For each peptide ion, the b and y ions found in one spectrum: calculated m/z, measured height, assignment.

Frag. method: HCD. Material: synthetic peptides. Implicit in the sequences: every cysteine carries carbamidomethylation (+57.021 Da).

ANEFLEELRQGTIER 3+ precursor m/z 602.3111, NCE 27
672.367:100 = y11++
745.902:77 = y12++
810.423:72 = y13++
615.826:59 = y10++
186.087:25 = b2
551.304:17 = y9++
315.130:13 = b3
486.783:13 = y8++
867.444:8 = y14++
430.241:6 = y7++
175.119:4 = y1
462.198:4 = b4
703.373:3 = y6
575.282:1 = b5
815.907:1 = b14++

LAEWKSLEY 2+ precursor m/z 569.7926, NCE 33
185.128:100 = b2
182.081:99 = y1
639.335:53 = y5
825.414:47 = y6
954.457:40 = y7
1025.494:34 = y8
314.171:25 = b3
715.377:22 = b6
513.251:16 = y8++
957.504:12 = b8
500.250:9 = b4
311.124:8 = y2
828.461:8 = b7
628.345:4 = b5
479.256:2 = b8++
511.240:2 = y4

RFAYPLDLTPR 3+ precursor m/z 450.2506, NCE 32
538.277:100 = b4
601.330:48 = y5
539.290:28 = b9++
486.303:23 = y4
375.214:19 = b3
373.219:11 = y3
272.172:10 = y2
714.414:8 = y6
863.441:6 = b7
175.119:5 = y1
811.467:3 = y7
318.169:2 = b5++
406.237:2 = y7++
748.414:2 = b6
304.177:1 = b2

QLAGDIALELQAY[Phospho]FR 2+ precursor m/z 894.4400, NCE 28
1190.561:100 = y9
1006.439:64 = y7
1119.523:57 = y8
877.397:43 = y6
1546.730:31 = y13
636.254:30 = y4
1303.645:17 = y10
1475.693:16 = y12
652.326:14 = y10++
242.150:11 = b2
313.187:11 = b3
485.235:11 = b5

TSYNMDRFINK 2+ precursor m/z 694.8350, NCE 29
261.156:100 = y2
1128.514:98 = b9
1037.520:90 = y8
600.795:89 = y9++
644.311:63 = y10++
1200.583:57 = y9
923.477:53 = y7
1242.557:49 = b10
1015.430:45 = b8
189.087:44 = b2
147.113:41 = y1
792.436:41 = y6
677.409:37 = y5
868.362:25 = b7
519.263:22 = y8++
466.193:15 = b4
374.240:11 = y3
1287.615:9 = y10
521.308:8 = y4
712.261:8 = b6
352.150:7 = b3
508.219:6 = b8++
597.234:6 = b5
434.685:4 = b7++
462.242:4 = y7++
339.208:2 = y5++
621.782:2 = b10++

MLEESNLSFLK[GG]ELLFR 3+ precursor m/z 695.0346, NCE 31
919.986:100 = y14++
245.132:88 = b2
677.398:81 = y5
919.536:78 = y6
1266.720:74 = y9
435.271:54 = y3
1032.620:53 = y7
322.187:52 = y2
1179.688:43 = y8
548.355:40 = y4
976.528:40 = y15++
790.943:36 = y12++
855.465:34 = y13++
175.119:32 = y1
516.814:29 = y7++
460.272:23 = y6++
218.139:21 = y3++
590.348:20 = y8++
374.174:18 = b3
633.864:13 = y9++
747.427:12 = y11++
1379.805:11 = y10
690.406:10 = y10++
503.217:8 = b4
817.376:8 = b7
904.408:7 = b8
704.292:6 = b6
1051.476:3 = b9
1493.848:3 = y11
1580.880:3 = y12
590.249:2 = b5
1164.561:2 = b10